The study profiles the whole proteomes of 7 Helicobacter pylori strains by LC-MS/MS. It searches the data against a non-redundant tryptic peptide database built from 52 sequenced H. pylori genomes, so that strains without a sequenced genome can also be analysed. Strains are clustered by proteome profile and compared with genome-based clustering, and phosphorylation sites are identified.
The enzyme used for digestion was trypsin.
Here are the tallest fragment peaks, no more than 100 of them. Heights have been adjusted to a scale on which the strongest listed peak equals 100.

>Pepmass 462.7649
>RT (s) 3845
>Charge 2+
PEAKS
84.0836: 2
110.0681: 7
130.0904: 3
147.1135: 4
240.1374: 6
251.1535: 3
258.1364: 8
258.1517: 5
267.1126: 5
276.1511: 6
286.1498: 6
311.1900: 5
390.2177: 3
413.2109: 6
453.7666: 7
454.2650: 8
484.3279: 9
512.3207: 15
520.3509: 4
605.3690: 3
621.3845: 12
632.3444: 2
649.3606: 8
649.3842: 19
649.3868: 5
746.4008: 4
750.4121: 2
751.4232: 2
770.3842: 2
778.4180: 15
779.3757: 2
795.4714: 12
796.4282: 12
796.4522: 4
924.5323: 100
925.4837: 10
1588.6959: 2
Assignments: y1 = 147.11 | y2 = 276.15 | y3 = 413.21 | y6 = 795.47 | b2 = 286.15 | b4 = 512.32 | b5 = 649.38 | b6 = 778.42 | y5-H2O^2 = 311.19 | b5-NH3 = 632.34 | a2 = 258.15 | a5 = 621.38 | precursor-H2O^2 = 453.77 | precursor-H2O^2 isotope = 454.27
Top candidate: ERLIHEK [95%]
Modifications: none
Calculated mass: 923.5189 Da
Matched intensity: 37%
Bond coverage: 5 of 6
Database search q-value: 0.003
Precursor neutral mass: 923.515 Da